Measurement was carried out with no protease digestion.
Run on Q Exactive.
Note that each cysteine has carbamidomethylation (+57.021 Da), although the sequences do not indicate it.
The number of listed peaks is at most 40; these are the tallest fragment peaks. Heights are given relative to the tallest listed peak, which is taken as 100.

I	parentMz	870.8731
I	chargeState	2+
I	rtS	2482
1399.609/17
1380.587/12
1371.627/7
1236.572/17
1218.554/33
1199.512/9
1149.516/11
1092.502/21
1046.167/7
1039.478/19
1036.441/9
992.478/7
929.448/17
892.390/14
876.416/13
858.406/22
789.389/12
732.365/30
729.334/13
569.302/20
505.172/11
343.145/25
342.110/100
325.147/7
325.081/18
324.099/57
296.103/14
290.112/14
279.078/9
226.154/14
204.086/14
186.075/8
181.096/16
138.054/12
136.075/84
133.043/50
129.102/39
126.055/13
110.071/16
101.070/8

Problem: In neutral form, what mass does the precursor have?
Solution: The expression (m/z − 1.00728) × 2 evaluates to 1739.732 Da.

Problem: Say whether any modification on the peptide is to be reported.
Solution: No.

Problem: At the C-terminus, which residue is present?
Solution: That is tyrosine (Y).

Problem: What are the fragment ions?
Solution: y2 +CY (342.110) | y3 +Y (505.172) | y12 (1380.587) | b8 (858.406) | b9 +A (929.448) | b10 +Y (1092.502) | b11 +G (1149.516) | b12 +S (1236.572) | b13 +Y (1399.609) | y2-H2O (324.099) | b3-H2O (343.145) | b12-H2O (1218.554) | a13 (1371.627) | int(PK) (226.154) | int(PKGSQA) (569.302) | imm Q (101.070) | imm C(cam) (133.043) | imm Y (136.075)

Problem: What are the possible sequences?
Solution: ISCPKGSQAYGSYCY
Estimated confidence: 0.99

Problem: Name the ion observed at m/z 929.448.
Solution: The peak at m/z 929.448 is b9: the first 9 residues (ISCPKGSQA), charge 1+.

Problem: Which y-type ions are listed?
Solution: y2, y3 and y12.

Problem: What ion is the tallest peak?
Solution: The peak at m/z 342.110 comes from y2, that is, the last 2 residues (CY), charge 1+.

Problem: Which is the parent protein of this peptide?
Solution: Regenerating islet-derived protein 3-beta (Reg3b, P35230), residues 38 to 52.